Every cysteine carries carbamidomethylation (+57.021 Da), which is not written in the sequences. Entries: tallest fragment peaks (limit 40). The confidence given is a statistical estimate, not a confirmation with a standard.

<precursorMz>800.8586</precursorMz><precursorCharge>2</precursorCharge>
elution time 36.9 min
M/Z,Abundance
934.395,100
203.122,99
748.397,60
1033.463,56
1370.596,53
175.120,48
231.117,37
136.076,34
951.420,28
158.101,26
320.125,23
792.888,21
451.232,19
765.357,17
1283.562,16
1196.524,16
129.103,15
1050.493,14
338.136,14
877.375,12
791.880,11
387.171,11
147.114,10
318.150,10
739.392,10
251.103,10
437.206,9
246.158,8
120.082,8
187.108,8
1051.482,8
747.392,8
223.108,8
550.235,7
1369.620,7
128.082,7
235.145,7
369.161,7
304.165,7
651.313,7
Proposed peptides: unknown

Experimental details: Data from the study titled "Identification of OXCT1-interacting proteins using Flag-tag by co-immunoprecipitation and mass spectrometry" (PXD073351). The sample originates from Homo sapiens. Proteolysis was carried out with trypsin. Fragment spectra were generated by HCD and measured on Q Exactive HF-X.